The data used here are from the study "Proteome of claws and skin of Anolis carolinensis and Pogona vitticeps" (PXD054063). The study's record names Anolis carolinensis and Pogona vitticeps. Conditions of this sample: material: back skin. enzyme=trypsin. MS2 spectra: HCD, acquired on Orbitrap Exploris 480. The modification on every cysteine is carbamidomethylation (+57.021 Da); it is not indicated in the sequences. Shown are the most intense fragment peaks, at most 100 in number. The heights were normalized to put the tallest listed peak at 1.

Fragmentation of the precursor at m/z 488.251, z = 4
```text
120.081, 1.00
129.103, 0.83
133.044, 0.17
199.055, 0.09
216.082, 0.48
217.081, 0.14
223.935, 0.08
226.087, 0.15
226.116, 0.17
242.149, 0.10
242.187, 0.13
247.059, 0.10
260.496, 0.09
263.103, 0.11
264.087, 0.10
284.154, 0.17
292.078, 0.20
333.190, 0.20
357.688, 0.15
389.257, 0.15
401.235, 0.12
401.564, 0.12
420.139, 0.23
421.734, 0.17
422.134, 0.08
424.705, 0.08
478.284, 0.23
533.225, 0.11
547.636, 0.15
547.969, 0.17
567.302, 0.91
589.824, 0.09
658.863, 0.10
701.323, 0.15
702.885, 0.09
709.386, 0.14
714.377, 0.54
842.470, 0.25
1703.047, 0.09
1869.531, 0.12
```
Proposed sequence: CMQLTDFVIKFPHSAR
Est. probability: 50%
Alternative assignments: CMQLTDFVLKFPHSAR (confidence 50%)
Mass alone cannot separate the I and L versions.
Precursor neutral mass: 1948.975 Da
Assigned peaks under the best match:
imm(F)	120.081
a1	133.044
int(TD)	217.081
int(QL)	242.149
int(IK)	242.187
int(DF)	263.103
a2	264.087
y5 2+	284.154
b2	292.078
y3	333.190
y6 2+	357.688
int(IKF)	389.257
y10 3+	401.235
b3	420.139
y7 2+	421.734
y8 2+	478.284
b4	533.225
y5	567.302
y11 2+	658.863
y12 2+	709.386
y6	714.377
y7	842.470